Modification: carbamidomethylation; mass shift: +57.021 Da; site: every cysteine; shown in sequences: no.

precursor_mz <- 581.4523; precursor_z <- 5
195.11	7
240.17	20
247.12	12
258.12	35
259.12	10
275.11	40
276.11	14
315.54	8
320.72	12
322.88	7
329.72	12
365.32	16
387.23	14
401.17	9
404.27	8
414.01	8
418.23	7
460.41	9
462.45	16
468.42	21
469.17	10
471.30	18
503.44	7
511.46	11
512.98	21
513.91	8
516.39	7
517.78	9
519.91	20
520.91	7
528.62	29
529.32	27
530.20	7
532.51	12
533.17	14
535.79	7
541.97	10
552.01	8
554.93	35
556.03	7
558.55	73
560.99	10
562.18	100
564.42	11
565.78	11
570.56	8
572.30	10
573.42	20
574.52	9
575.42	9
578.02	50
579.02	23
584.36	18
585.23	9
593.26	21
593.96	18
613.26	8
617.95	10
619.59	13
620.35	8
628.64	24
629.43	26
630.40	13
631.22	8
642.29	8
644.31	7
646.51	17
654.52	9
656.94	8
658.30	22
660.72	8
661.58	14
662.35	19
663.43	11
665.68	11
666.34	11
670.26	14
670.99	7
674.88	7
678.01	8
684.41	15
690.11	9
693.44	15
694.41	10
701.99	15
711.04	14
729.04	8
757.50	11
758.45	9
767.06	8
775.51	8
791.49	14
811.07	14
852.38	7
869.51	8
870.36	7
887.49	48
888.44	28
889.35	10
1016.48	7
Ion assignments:
404.27  y(3) +KEK
533.17  y(4) +E
662.35  y(5) +E
791.49  y(6) +E
711.04  y(11)²⁺
775.51  y(12)²⁺ +E
811.07  y(13)²⁺ +A
401.17  b(3) +ERD
529.32  b(4) +K
658.30  b(5) +E
329.72  b(5)²⁺
757.50  b(6) +V
642.29  b(10)²⁺
678.01  b(11)²⁺ +A
644.31  y(5)-H2O
1016.48  y(8)-H2O
414.01  b(7)-H3PO4²⁺
471.30  b(8)-H3PO4²⁺
593.26  b(10)-H3PO4²⁺
693.44  b(12)-H3PO4²⁺
887.49  b(22)-H3PO4³⁺
258.12  a(2)
562.18  prec-H3PO4⁵⁺
530.20  b(4)+i
ID: ERDKEVS[+79.9663]DDEAEEKEDKEEEKEK - secure, 99%
Modifications: phosphorylation on S7; Calculated monoisotopic mass: 2902.2241 Da; Precursor error: +0.4 ppm; Protein match: Heat shock protein HSP 90-alpha (HSP90AA1, P07900); Protein's organism: Homo sapiens

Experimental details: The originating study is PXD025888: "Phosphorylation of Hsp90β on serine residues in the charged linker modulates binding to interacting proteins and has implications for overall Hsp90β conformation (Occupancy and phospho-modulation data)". The sample comes from Homo sapiens. Recorded on Orbitrap Fusion. Fragment masses are of low resolution, good to about 0.5 m/z.